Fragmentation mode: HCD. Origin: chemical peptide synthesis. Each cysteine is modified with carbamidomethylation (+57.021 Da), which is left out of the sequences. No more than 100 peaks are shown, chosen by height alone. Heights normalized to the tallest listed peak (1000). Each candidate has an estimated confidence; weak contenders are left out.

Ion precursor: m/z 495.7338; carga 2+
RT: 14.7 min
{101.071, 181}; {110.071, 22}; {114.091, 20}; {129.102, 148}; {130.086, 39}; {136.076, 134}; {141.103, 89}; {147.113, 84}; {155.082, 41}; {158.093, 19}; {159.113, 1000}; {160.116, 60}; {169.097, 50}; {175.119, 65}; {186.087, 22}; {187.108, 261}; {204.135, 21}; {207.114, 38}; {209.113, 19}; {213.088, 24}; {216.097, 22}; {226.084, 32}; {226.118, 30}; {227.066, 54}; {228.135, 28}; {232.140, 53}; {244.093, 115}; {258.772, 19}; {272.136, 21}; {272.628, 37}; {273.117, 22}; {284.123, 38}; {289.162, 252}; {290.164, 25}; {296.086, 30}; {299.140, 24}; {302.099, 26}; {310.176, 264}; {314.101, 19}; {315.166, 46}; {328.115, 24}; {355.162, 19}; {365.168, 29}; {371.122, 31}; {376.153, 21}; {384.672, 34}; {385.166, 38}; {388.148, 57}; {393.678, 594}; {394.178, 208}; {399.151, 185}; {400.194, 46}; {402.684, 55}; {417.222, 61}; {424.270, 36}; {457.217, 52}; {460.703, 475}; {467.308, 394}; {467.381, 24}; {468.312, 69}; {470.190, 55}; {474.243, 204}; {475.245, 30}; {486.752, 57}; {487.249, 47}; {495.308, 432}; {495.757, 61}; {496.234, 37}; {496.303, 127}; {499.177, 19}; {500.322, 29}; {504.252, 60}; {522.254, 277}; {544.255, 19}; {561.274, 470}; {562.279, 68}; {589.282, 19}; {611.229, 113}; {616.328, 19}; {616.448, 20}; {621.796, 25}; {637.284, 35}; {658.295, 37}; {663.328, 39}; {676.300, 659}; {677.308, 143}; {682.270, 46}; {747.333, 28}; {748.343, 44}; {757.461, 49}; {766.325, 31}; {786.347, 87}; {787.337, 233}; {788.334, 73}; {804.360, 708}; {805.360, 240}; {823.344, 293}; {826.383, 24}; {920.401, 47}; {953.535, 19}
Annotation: 175.119 is y1+; 232.140 is y2+; 289.162 is y3+; 417.222 is y4+; 474.243 is y5+; 561.274 is y6+; 676.300 is y7+; 804.360 is y8+; 402.684 is y8++; 187.108 is b2+; 315.166 is b3+; 158.093 is y1-NH3+; 272.136 is y3-NH3+; 400.194 is y4-NH3+; 457.217 is y5-NH3+; 272.628 is y6-NH3++; 658.295 is y7-H2O+; 786.347 is y8-H2O+; 787.337 is y8-NH3+; 393.678 is y8-H2O++; 169.097 is b2-H2O+; 159.113 is a2+; 186.087 is internal-GQ; 216.097 is internal-QD-CO; 228.135 is internal-VQ; 244.093 is internal-QD; 273.117 is internal-SGQ; 388.148 is internal-QDSG; 101.071 is Imm-Q; 160.116 is a2+ iso1; 290.164 is y3+ iso1; 394.178 is y8-H2O++ iso1; 475.245 is y5+ iso1; 562.279 is y6+ iso1; 677.308 is y7+ iso1; 788.334 is y8-NH3+ iso1; 805.360 is y8+ iso1
Peptide: SVQDSGQGGR
How sure: 0.99
PTMs: none; Elemental formula: C37H63N15O17; Calculated mass: 989.4526 Da; Precursor mass error: +0.4 ppm; Backbone bonds with an ion: 8 of 9; Observed mass: 989.453 Da; Stretches of unproven order: S1-V2